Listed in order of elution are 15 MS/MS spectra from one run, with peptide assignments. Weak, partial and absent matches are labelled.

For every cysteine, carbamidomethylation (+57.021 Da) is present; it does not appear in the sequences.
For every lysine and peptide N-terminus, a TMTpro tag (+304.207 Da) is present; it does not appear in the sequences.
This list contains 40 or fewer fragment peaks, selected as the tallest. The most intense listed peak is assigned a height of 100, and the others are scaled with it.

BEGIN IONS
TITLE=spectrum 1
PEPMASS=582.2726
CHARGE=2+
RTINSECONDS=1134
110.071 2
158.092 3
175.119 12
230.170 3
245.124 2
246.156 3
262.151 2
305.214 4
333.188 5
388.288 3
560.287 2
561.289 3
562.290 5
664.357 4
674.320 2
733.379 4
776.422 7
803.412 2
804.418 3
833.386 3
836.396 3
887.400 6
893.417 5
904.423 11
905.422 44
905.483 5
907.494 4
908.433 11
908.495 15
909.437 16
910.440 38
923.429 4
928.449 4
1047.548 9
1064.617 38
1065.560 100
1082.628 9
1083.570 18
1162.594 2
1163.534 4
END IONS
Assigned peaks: y(1)-NH3+ = 158.092, y(1)+ = 175.119, y(2)-NH3+ = 245.124, y(2)+ = 262.151, whole tag = 305.214, y(3)+ = 333.188, b(4)+ = 664.357, y(7)-H3PO4+ = 674.320, b(5)-H3PO4+ = 733.379, b(6)-H3PO4+ = 804.418, parent+ = 1163.534
Call: STGNS(+79.97)ASR
Estimated confidence: 85%
Other contenders: anything else, 15%
Modifications: phosphorylation on S5; Taxon: Rattus norvegicus

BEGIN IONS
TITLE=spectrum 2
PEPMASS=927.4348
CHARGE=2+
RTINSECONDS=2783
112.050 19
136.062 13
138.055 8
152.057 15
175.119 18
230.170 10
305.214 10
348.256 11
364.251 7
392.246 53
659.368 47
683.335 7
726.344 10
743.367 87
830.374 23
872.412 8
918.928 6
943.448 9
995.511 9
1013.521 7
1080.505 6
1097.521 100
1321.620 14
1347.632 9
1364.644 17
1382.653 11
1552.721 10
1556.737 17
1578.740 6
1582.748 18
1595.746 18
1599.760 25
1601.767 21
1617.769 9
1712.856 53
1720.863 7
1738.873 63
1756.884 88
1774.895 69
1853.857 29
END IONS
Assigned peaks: y(1)+ = 175.119, whole tag = 305.214, a(1)+ = 364.251, b(1)+ = 392.246, b(4)-H3PO4+ = 659.368, y(7)-NH3+ = 726.344, y(7)+ = 743.367, y(8)+ = 872.412, parent-NH3++ = 918.928, y(9)+ = 943.448, b(8)-H3PO4+ = 1013.521, y(11)+ = 1097.521, y(14)-H3PO4+ = 1364.644, parent+ = 1853.857
Call: SPTS(+79.97)PGAEPGPSTER
Estimated confidence: 85%
Other contenders: anything else, 15%
Modifications: phosphorylation on S4; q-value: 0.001; Taxon: Rattus norvegicus

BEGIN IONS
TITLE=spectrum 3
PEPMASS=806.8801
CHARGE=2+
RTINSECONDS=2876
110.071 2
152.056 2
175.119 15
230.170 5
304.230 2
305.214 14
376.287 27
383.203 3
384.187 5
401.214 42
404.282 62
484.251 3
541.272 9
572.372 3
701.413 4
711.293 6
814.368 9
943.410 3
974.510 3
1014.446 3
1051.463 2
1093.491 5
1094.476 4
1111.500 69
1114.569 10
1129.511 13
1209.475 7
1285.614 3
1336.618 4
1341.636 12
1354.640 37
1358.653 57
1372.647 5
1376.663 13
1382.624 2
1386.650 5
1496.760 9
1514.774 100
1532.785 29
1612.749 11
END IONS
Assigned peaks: y(1)+ = 175.119, whole tag = 305.214, a(1)+ = 376.287, y(3)-H2O+ = 383.203, y(3)-NH3+ = 384.187, y(3)+ = 401.214, b(1)+ = 404.282, y(4)-H3PO4+ = 484.251, y(5)-H3PO4+ = 541.272, b(3)+ = 572.372, b(4)+ = 701.413, y(8)-H3PO4+ = 814.368, y(9)-H3PO4+ = 943.410, b(7)+ = 974.510, y(10)-H3PO4+ = 1014.446, y(11)-H3PO4+ = 1111.500, b(9)-H3PO4+ = 1114.569, y(11)+ = 1209.475, parent+ = 1612.749
Call: VPAEGSEGT(+79.97)PER
Estimated confidence: 99%
Modifications: phosphorylation on T9; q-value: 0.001

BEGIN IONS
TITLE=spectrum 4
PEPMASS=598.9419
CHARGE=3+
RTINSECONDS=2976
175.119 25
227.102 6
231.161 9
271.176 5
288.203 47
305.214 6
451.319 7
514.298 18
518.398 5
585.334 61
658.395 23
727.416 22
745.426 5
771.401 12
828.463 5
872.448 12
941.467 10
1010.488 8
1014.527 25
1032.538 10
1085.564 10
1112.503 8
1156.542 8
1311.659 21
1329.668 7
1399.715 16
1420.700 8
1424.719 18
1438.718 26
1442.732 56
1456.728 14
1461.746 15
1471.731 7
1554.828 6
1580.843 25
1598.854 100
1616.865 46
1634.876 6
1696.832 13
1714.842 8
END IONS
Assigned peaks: y(1)+ = 175.119, b(1)++ = 231.161, y(2)-NH3+ = 271.176, y(2)+ = 288.203, whole tag = 305.214, y(4)+ = 514.298, y(5)+ = 585.334, b(3)-H3PO4+ = 658.395, y(7)+ = 771.401, y(8)+ = 872.448, y(9)-H3PO4+ = 941.467, b(7)-H3PO4+ = 1112.503
Call: RQS(+79.97)S(+79.97)TADAPELR
Estimated confidence: 60%
Other contenders: RQS(+79.97)ST(+79.97)ADAPELR, 35%
Taxon: Rattus norvegicus

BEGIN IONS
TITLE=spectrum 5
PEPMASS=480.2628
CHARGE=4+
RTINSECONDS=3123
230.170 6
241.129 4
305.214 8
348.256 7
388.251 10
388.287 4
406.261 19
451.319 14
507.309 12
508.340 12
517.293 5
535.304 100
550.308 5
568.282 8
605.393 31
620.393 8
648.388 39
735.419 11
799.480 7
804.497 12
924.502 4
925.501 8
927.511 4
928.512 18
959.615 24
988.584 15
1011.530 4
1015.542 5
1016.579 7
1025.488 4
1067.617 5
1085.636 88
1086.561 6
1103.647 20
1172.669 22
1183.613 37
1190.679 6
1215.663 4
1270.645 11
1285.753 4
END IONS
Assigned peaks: whole tag = 305.214, b(1)+ = 406.261, y(1)+ = 451.319, a(2)+ = 507.309, y(2)+ = 508.340, b(2)-H2O+ = 517.293, b(2)+ = 535.304, y(3)+ = 605.393, a(3)+ = 620.393, b(3)+ = 648.388, b(4)+ = 735.419, y(7)-H3PO4+ = 988.584, y(8)-H3PO4+ = 1085.636, y(7)+ = 1086.561, y(9)-H3PO4+ = 1172.669, y(8)+ = 1183.613, b(9)-H3PO4+ = 1215.663, y(9)+ = 1270.645, y(10)-H3PO4+ = 1285.753
Call: TELSPSRAS(+79.97)PGK
Estimated confidence: 70%
Other contenders: TELSPS(+79.97)RASPGK, 25%
Taxon: Rattus norvegicus

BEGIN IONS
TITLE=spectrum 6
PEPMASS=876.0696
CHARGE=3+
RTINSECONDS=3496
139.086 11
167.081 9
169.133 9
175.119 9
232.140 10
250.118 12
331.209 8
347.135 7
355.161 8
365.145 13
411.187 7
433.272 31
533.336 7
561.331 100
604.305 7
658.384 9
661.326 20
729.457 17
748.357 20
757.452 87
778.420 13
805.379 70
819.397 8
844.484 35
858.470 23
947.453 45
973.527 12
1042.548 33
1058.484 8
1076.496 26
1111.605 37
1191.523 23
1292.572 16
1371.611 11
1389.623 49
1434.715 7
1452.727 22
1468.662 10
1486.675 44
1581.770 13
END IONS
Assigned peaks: y(1)+ = 175.119, y(2)+ = 232.140, y(3)+ = 331.209, internal PPTD = 411.187, b(1)+ = 433.272, a(2)+ = 533.336, b(2)+ = 561.331, y(6)+ = 604.305, b(3)+ = 658.384, y(7)+ = 661.326, a(4)+ = 729.457, y(8)+ = 748.357, b(4)+ = 757.452, y(9)+ = 805.379, b(5)+ = 844.484, y(11)+ = 947.453, b(6)+ = 973.527, b(7)-H3PO4+ = 1042.548, y(12)-H2O+ = 1058.484, y(12)+ = 1076.496, y(13)+ = 1191.523, y(14)+ = 1292.572, y(15)-H2O+ = 1371.611, y(15)+ = 1389.623, b(11)-H3PO4+ = 1452.727, y(16)-H2O+ = 1468.662, y(16)+ = 1486.675, b(12)-H3PO4+ = 1581.770
Call: QQPVSES(+79.97)PPTDEAAGSGGSEVGR
Estimated confidence: 99%
Modifications: phosphorylation on S7; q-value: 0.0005; Taxon: Rattus norvegicus

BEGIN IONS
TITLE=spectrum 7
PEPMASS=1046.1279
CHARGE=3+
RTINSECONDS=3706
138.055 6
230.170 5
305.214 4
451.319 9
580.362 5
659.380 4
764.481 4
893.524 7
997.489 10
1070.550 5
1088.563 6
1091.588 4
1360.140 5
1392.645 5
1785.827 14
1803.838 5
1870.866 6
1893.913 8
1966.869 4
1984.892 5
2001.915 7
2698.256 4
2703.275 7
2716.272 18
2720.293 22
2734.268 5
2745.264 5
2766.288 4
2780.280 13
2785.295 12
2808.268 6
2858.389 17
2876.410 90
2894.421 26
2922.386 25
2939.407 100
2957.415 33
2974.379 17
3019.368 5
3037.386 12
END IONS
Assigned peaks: whole tag = 305.214, y(1)+ = 451.319, y(2)+ = 580.362, b(3)-H3PO4+ = 659.380, y(4)+ = 764.481, y(5)+ = 893.524, y(7)-CH4SO+ = 1091.588, y(13)+ = 1870.866
Call: RES(+79.97)VAS(+79.97)GDDRAEEDM(+15.99)DEALEK
Estimated confidence: 90%
Modifications: phosphorylation on S3, phosphorylation on S6 and oxidation on M15; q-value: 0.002; Taxon: Rattus norvegicus

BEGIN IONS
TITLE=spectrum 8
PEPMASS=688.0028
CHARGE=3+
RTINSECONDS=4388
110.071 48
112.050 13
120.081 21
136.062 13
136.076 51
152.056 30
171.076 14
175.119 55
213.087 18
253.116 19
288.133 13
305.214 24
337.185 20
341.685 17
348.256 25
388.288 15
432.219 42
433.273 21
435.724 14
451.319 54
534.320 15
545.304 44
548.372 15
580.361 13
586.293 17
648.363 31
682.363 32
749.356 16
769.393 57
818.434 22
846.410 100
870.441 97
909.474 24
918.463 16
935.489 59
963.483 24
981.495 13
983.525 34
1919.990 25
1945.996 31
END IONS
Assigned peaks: Imm-H = 110.071, Imm-Y = 136.076, y(1)+ = 175.119, whole tag = 305.214, y(6)++ = 341.685, y(4)+ = 432.219, b(1)+ = 433.273, y(8)++ = 435.724, b(2)+ = 534.320, y(5)+ = 545.304, b(3)+ = 648.363, y(6)+ = 682.363, y(7)+ = 769.393, b(5)-H3PO4+ = 818.434, y(8)+ = 870.441, b(6)-H3PO4+ = 981.495, y(9)+ = 983.525
Call: QTNTS(+79.97)YLTSHLAADR
Estimated confidence: 60%
Other contenders: QTNT(+79.97)SYLTSHLAADR, 40%
Taxon: Rattus norvegicus

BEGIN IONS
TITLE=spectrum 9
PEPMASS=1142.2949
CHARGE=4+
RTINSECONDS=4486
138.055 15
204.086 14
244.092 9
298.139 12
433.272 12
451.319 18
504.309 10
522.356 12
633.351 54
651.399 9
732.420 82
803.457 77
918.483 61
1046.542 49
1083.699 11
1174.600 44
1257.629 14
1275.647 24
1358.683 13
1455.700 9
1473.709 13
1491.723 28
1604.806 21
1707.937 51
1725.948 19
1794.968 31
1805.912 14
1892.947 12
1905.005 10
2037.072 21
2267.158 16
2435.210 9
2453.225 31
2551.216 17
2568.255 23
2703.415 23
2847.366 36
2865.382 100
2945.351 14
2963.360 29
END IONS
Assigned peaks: internal DQ = 244.092, internal PAE = 298.139, b(1)+ = 433.272, y(1)+ = 451.319, b(2)+ = 504.309, y(2)+ = 522.356, b(3)+ = 633.351, y(3)+ = 651.399, b(4)+ = 732.420, b(5)+ = 803.457, b(6)+ = 918.483, b(7)+ = 1046.542, y(4)+ = 1083.699, b(8)+ = 1174.600, b(9)-H2O+ = 1257.629, b(9)+ = 1275.647, b(10)-H2O+ = 1358.683, b(11)-H2O+ = 1473.709, b(11)+ = 1491.723, b(12)+ = 1604.806, y(10)-H2O+ = 1707.937, y(10)+ = 1725.948, y(11)-H3PO4+ = 1794.968, y(11)+ = 1892.947, y(13)-H3PO4+ = 2037.072, y(15)-H3PO4+ = 2267.158, y(17)-H3PO4+ = 2453.225, y(17)+ = 2551.216, y(21)-NH3+ = 2945.351
Call: QAEVADQQTTDLPAENGETENQS(+79.97)PASEEEKEAK
Estimated confidence: 45%
Other contenders: QAEVADQQTTDLPAENGETENQSPAS(+79.97)EEEKEAK, 45%
Taxon: Rattus norvegicus

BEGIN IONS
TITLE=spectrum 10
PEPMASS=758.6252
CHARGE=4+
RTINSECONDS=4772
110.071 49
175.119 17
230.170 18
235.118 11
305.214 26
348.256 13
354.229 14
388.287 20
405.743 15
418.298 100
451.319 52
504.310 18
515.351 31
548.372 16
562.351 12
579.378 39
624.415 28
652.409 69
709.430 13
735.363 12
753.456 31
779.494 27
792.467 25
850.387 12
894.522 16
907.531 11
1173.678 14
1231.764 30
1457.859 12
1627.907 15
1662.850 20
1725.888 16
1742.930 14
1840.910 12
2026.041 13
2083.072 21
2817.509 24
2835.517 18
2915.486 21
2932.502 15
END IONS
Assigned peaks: Imm-H = 110.071, internal PH = 235.118, whole tag = 305.214, b(5)++ = 405.743, b(1)+ = 418.298, y(1)+ = 451.319, y(6)++ = 504.310, b(2)+ = 515.351, y(2)-NH3+ = 562.351, y(2)+ = 579.378, a(3)+ = 624.415, b(3)+ = 652.409, b(4)+ = 753.456, y(4)+ = 779.494, b(5)-H2O+ = 792.467, y(5)+ = 894.522, b(6)+ = 907.531, y(8)-H3PO4+ = 1173.678, b(14)-H3PO4+ = 1662.850, y(13)-H3PO4+ = 1725.888, y(14)-H3PO4+ = 1840.910
Call: LPHTGPADDGATRS(+79.97)PS(+79.97)IDSIQK
Estimated confidence: 90%
Other contenders: LPHTGPADDGAT(+79.97)RSPS(+79.97)IDSIQK, 5%
Modifications: phosphorylation on S14 and phosphorylation on S16; Taxon: Rattus norvegicus

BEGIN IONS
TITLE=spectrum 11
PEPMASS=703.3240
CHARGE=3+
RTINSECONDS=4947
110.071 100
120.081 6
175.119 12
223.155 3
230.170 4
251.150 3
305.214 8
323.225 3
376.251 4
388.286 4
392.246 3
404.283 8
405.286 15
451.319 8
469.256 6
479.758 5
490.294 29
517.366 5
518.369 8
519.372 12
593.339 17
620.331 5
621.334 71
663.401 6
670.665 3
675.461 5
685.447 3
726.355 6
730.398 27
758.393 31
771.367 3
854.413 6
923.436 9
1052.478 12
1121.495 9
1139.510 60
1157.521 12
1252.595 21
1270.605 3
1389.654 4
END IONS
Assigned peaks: Imm-H = 110.071, Imm-F = 120.081, y(1)+ = 175.119, internal HI-CO = 223.155, internal HI = 251.150, whole tag = 305.214, b(1)+ = 376.251, y(3)+ = 469.256, b(6)++ = 479.758, b(2)+ = 490.294, a(3)+ = 593.339, b(3)+ = 621.334, parent-H3PO4+++ = 670.665, y(5)+ = 726.355, a(4)+ = 730.398, b(4)+ = 758.393, b(11)-H3PO4++ = 771.367, y(6)+ = 854.413, y(7)-H3PO4+ = 923.436, y(8)-H3PO4+ = 1052.478, y(9)-H3PO4+ = 1139.510, y(10)-H3PO4+ = 1252.595, y(11)-H3PO4+ = 1389.654
Call: ANMHISES(+79.97)QQEFFR
Estimated confidence: 99%
Modifications: phosphorylation on S8; Taxon: Rattus norvegicus

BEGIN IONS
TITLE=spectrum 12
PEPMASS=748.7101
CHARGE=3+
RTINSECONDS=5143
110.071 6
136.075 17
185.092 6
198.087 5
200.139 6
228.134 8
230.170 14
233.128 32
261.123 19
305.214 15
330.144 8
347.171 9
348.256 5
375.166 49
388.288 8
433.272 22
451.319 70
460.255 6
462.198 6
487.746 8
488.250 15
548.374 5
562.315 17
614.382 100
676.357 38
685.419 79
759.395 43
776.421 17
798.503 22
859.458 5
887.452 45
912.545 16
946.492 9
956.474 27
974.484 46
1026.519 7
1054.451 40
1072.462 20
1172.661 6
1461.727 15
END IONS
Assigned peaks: Imm-Y = 136.075, internal SP = 185.092, internal NL-CO = 200.139, internal NL = 228.134, internal PY-CO = 233.128, internal PY = 261.123, whole tag = 305.214, internal PYN = 375.166, b(1)+ = 433.272, y(1)+ = 451.319, internal SPYN = 462.198, internal PYNL = 488.250, b(2)+ = 562.315, y(2)+ = 614.382, b(3)+ = 676.357, y(3)+ = 685.419, b(4)-H3PO4+ = 759.395, y(4)+ = 798.503, b(5)-H3PO4+ = 887.452, y(5)+ = 912.545, b(6)-H3PO4+ = 974.484, b(6)-H2O+ = 1054.451, b(6)+ = 1072.462, y(7)+ = 1172.661, b(10)-H3PO4+ = 1461.727
Call: QENT(+79.97)QSPYNLAYK
Estimated confidence: 95%
Modifications: phosphorylation on T4; Taxon: Rattus norvegicus

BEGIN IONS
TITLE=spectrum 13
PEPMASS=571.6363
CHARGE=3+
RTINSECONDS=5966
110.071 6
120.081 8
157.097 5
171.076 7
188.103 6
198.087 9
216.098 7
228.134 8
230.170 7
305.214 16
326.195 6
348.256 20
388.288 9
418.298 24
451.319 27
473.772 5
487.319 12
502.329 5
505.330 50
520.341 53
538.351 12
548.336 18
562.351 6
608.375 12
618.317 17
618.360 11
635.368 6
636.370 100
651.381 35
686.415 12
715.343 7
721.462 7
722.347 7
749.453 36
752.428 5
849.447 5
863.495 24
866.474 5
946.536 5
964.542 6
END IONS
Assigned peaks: internal NT-CO = 188.103, internal NT-H2O = 198.087, internal NT = 216.098, internal IN = 228.134, whole tag = 305.214, y(3)-H3PO4++ = 326.195, b(1)+ = 418.298, y(1)+ = 451.319, b(2)-H2O+ = 487.319, b(2)+ = 505.330, y(2)-H3PO4+ = 520.341, a(3)+ = 608.375, y(2)+ = 618.317, b(3)-H2O+ = 618.360, b(3)+ = 636.370, y(3)-H3PO4+ = 651.381, a(4)+ = 721.462, b(4)+ = 749.453, y(4)-H3PO4+ = 752.428, b(5)+ = 863.495, y(5)-H3PO4+ = 866.474, b(6)-H2O+ = 946.536, b(6)+ = 964.542
Call: LSMINTMS(+79.97)K
Estimated confidence: 99%
Modifications: phosphorylation on S8; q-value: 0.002; Taxon: Rattus norvegicus

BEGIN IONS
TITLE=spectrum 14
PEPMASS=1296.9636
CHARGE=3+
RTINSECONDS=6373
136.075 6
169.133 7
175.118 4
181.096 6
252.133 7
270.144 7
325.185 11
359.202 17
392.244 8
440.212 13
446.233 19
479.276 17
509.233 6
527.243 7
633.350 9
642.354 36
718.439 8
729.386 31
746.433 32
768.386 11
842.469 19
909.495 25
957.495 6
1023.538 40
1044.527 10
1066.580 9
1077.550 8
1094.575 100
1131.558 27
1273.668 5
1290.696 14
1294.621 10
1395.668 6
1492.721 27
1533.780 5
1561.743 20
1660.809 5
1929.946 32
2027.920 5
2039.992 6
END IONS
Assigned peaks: Imm-Y = 136.075, y(1)+ = 175.118, internal PTA-H2O = 252.133, internal PTA = 270.144, internal PVQ = 325.185, y(3)+ = 359.202, b(1)+ = 392.244, internal PVQD = 440.212, y(4)+ = 446.233, b(2)+ = 479.276, internal PVQDS = 527.243, b(4)+ = 633.350, y(6)+ = 642.354, a(5)+ = 718.439, y(7)+ = 729.386, b(5)+ = 746.433, y(8)+ = 842.469, b(6)+ = 909.495, y(9)+ = 957.495, b(7)+ = 1023.538, y(10)+ = 1044.527, a(8)+ = 1066.580, b(8)-NH3+ = 1077.550, b(8)+ = 1094.575, y(11)+ = 1131.558, b(10)-NH3+ = 1273.668, b(10)+ = 1290.696, y(12)+ = 1294.621, y(13)+ = 1395.668, y(14)+ = 1492.721, b(12)+ = 1533.780, y(15)-H3PO4+ = 1561.743, y(16)-H3PO4+ = 1660.809, y(19)-H3PO4+ = 1929.946, y(19)+ = 2027.920
Call: SSPGLYNAPVQDSLQPTAVS(+79.97)PTYSSDISPVSPSR
Estimated confidence: 99%
Modifications: phosphorylation on S20; Taxon: Rattus norvegicus

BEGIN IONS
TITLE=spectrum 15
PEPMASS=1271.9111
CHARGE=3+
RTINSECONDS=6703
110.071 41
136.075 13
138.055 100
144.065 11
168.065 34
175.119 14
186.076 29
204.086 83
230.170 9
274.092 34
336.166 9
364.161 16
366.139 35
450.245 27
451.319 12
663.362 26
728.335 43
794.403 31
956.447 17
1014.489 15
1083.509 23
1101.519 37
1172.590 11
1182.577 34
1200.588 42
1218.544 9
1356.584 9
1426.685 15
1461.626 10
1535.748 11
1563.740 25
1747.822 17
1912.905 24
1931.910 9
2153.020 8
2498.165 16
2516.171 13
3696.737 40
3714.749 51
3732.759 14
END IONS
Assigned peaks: Imm-H = 110.071, Imm-Y = 136.075, y(1)+ = 175.119, internal PEH = 364.161, y(3)+ = 450.245, b(4)+ = 663.362, y(5)+ = 728.335, b(5)+ = 794.403, y(7)+ = 956.447, b(7)+ = 1014.489, b(8)-H2O+ = 1083.509, b(8)+ = 1101.519, a(9)+ = 1172.590, b(9)-H2O+ = 1182.577, b(9)+ = 1200.588, y(9)+ = 1218.544, b(11)+ = 1426.685, y(12)-H3PO4+ = 1461.626, a(12)+ = 1535.748, b(12)+ = 1563.740, b(14)+ = 1747.822, b(16)+ = 1931.910, y(19)-H3PO4+ = 2153.020, y(22)-H3PO4+ = 2516.171
Call: SAAEMYGSVPEHPSPSPLLSSS(+79.97)FDLDYDFQR
Estimated confidence: 40%
Other contenders: SAAEMYGSVPEHPSPSPLLS(+79.97)SSFDLDYDFQR, 30%; SAAEMYGSVPEHPSPSPLLSS(+79.97)SFDLDYDFQR, 25%
Taxon: Rattus norvegicus

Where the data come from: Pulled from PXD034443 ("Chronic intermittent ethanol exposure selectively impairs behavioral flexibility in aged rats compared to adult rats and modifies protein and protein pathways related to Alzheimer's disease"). organism=Rattus norvegicus. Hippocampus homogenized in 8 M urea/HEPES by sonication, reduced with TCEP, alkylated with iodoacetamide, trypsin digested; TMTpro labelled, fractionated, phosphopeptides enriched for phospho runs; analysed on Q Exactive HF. Recorded for this sample: material: hippocampus; time: aged (70 weeks old at start); extract: phosphopeptide enrichment; tmt mix: ethanol gavage and water gavage rats; fraction: 11. The protein sample was treated with trypsin for digestion. Measurements were performed with Q Exactive HF as the instrument.